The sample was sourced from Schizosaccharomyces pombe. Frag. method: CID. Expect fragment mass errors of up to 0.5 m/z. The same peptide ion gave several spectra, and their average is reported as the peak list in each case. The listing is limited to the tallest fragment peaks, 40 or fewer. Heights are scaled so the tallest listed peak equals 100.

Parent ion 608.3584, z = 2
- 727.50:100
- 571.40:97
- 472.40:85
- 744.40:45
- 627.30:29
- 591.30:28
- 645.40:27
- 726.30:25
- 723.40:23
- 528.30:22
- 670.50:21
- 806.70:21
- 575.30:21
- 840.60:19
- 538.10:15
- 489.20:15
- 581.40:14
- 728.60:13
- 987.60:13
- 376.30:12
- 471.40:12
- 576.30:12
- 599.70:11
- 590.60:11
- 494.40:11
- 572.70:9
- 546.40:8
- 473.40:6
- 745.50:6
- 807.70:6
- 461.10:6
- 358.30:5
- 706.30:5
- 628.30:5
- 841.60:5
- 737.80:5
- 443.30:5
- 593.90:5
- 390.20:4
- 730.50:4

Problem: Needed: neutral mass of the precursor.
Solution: Take the m/z, subtract 1.00728, multiply what remains by 2, and you get 1214.702 Da.

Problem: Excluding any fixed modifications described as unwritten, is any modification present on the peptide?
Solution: No, none to report.

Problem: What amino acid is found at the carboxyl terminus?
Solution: R = arginine.

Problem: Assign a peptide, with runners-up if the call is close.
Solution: EVFIGVVPSLR 0.99

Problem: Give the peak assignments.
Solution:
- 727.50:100 y7
- 571.40:97 y5
- 472.40:85 y4
- 744.40:45 b7
- 627.30:29 b6-18
- 591.30:28 unknown
- 645.40:27 b6
- 726.30:25 unknown
- 723.40:23 unknown
- 528.30:22 b5-18
- 670.50:21 y6
- 806.70:21 unknown
- 575.30:21 unknown
- 840.60:19 y8
- 538.10:15 unknown
- 489.20:15 b4
- 581.40:14 unknown
- 728.60:13 y7 iso1
- 987.60:13 y9
- 376.30:12 b3
- 471.40:12 b4-18
- 576.30:12 unknown
- 599.70:11 p-18^2
- 590.60:11 unknown
- 494.40:11 y9^2
- 572.70:9 unknown
- 546.40:8 b5
- 473.40:6 y4 iso1
- 745.50:6 b7 iso1
- 807.70:6 unknown
- 461.10:6 unknown
- 358.30:5 unknown
- 706.30:5 unknown
- 628.30:5 b6-18 iso1
- 841.60:5 unknown
- 737.80:5 unknown
- 443.30:5 unknown
- 593.90:5 unknown
- 390.20:4 unknown
- 730.50:4 unknown

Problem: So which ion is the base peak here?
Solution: Peak at m/z 727.50, assigned y7: the last 7 residues (GVVPSLR), charge 1+.

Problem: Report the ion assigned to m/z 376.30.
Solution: The m/z 376.30 peak is b3, meaning the first 3 residues (EVF), charge 1+.

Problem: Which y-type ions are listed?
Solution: y4, y5, y6, y7, y8 and y9.

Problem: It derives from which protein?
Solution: SAGA complex/NuA4 acetyltransferase complex subunit Tra1 (tra1, Q9HFE8), residues 256 to 266.